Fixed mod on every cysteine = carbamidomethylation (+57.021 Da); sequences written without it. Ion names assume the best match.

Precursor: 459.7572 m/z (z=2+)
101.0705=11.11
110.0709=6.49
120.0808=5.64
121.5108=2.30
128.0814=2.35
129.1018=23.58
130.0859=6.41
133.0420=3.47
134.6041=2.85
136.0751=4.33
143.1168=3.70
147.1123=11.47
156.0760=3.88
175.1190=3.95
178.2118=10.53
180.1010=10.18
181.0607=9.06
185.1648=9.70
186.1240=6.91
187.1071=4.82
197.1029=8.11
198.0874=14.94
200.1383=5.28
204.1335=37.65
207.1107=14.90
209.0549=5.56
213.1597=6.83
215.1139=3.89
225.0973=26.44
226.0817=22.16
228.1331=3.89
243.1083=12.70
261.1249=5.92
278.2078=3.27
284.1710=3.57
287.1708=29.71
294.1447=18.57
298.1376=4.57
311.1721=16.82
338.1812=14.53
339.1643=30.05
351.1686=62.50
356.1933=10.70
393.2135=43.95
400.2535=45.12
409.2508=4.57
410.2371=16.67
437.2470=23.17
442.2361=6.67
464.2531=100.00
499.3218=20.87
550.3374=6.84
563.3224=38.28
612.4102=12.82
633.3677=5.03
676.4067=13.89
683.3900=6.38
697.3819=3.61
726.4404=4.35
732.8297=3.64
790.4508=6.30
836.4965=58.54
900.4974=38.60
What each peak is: 101.0705: a1; 129.1018: y1-H2O; 130.0859: y1-NH3; 147.1123: y1; 185.1648: int(LV-CO); 186.1240: y2-H2O; 187.1071: y2-NH3; 200.1383: int(NL-CO); 204.1335: y2; 213.1597: int(LV); 215.1139: a2; 225.0973: b2-H2O; 226.0817: b2-NH3; 228.1331: int(NL); 243.1083: b2; 261.1249: int(IM(ox)); 287.1708: y3-CH4SO; 338.1812: b3-H2O; 339.1643: b3-NH3; 351.1686: y3; 356.1933: b3; 400.2535: y4-CH4SO; 437.2470: b4-H2O; 464.2531: y4; 499.3218: y5-CH4SO; 550.3374: b5-H2O; 563.3224: y5; 612.4102: y6-CH4SO; 676.4067: y6; 790.4508: y7
Possible sequences:
* QNLVIM(ox)GK (very high, 99%)
Elemental formula: C39H71N11O12S
Error: -0.6 ppm
Bond coverage: 7 of 7
Residues the ladder does not order: none

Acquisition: Proteolysis was carried out with trypsin. Tandem mass spectra were obtained on Orbitrap Fusion Lumos.